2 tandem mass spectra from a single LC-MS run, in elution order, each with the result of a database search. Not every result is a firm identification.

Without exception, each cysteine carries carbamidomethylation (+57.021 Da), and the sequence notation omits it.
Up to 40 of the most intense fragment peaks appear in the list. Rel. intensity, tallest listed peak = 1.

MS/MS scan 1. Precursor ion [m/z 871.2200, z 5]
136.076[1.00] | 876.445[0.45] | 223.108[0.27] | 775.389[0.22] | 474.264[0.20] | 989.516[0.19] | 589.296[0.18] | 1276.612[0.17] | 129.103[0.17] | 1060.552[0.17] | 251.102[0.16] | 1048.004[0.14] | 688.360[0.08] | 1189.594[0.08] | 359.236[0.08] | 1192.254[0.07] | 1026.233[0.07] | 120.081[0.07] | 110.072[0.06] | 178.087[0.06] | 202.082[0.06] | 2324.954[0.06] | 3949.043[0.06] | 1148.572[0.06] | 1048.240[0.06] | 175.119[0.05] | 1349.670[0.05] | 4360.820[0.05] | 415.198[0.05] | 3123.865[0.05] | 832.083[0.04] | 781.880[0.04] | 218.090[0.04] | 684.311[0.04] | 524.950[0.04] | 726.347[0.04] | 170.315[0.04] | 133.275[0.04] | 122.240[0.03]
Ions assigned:
175.119,y1
359.236,y3
474.264,y4
589.296,y5
688.360,y6
775.389,y7
876.445,y8
989.516,y9
1060.552,y10
1189.594,y11
1276.612,y12
251.102,b2
223.108,a2
202.082,int. SN
110.072,Imm-H
120.081,Imm-F
136.076,Imm-Y
Plausible peptides: {"YSNSNVIMHETSQYHVQHLATFIMDKSEAITSVDDAIR at M+1": 0.30, "YSNSNVIMHETSQYHVQ(+0.98)HLATFIMDKSEAITSVDDAIR": 0.15, "YSNSN(+0.98)VIMHETSQYHVQHLATFIMDKSEAITSVDDAIR": 0.15, "YSN(+0.98)SNVIMHETSQYHVQHLATFIMDKSEAITSVDDAIR": 0.15, "none of these": 0.25}

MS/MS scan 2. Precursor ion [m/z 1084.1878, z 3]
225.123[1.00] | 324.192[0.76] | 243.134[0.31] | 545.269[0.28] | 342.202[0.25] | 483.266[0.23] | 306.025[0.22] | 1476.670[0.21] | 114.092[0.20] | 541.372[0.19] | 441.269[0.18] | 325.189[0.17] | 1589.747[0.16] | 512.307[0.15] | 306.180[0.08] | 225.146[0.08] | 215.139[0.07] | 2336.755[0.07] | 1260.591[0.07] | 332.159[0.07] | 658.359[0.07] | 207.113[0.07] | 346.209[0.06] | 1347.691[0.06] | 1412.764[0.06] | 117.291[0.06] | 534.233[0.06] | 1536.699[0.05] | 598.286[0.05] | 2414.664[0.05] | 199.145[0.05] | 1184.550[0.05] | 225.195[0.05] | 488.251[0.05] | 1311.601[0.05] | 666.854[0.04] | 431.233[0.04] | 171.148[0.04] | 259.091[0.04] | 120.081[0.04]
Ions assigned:
346.209,y4
483.266,y5
598.286,y6
1260.591,y11
1476.670,y13
1589.747,y14
243.134,b2
342.202,b3
441.269,b4
512.307,b5
225.123,b2-H2O
324.192,b3-H2O
114.092,a1
215.139,a2
171.148,int. VV-CO
199.145,int. VV
259.091,int. EE
332.159,int. PFS
534.233,int. PFSMA
120.081,Imm-F
Plausible peptides: {"(+42.01)-VTVVAEENPFSMAMLLSEECFILDHGAAK": 0.40, "none of these": 0.60}

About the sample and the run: In terms of species, the sample is from Homo sapiens. Recorded for this sample: run type: fraction series; material: kidney cortex biopsy, pooled; fraction: gel slice 09. Digest: trypsin. The measurements were made on Q Exactive HF.